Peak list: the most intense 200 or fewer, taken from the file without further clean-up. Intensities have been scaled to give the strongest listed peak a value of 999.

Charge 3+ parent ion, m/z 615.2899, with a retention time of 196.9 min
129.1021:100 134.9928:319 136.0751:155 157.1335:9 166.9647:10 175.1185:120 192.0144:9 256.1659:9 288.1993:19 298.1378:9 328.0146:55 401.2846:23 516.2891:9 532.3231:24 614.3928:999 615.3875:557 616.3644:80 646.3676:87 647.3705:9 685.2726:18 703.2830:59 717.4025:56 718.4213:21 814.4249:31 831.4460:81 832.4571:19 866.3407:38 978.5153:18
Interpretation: AMHDTFYFNANMLLR [0.99]
Elemental formula: C83H122N22O22S2
Precursor error: -3.6 ppm
Cleavages seen: 9 of 14
Neutral mass: 1842.848 Da
Peak annotations:
136.0751 → imm(Y)
175.1185 → y1
646.3676 → y5
831.4460 → y7
703.2830 → b6
717.4025 → y6
866.3407 → b7
814.4249 → y7-NH3
532.3231 → y4
401.2846 → y3
288.1993 → y2
685.2726 → b6-H2O
978.5153 → y8
647.3705 → y5 isotope

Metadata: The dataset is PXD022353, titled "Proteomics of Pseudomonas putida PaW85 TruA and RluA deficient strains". Sample: Pseudomonas putida KT2440. The proteins were cleaved with trypsin. MS instrument: LTQ Orbitrap XL.